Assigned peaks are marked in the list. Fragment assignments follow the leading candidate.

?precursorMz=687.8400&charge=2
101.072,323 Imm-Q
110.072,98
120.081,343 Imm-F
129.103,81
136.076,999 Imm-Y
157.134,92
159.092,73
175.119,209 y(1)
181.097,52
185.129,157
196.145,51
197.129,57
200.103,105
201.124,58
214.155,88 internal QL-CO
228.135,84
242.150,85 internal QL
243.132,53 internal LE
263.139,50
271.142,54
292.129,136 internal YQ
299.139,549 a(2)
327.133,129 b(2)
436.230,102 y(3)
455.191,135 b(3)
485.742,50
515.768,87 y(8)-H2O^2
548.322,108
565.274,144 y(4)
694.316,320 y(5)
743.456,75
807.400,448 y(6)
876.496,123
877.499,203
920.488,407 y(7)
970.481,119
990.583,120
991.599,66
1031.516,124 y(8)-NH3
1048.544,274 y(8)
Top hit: YYQLLEENFR
Estimated confidence: secure
Also possible: none
Elemental formula: C64H91N15O19
Precursor mass error: +2.8 ppm
Intensity explained: 73%
Bond coverage: 7 of 9
Precursor neutral mass: 1373.665 Da

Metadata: Digestion of the proteins employed trypsin. Spectra from Q Exactive.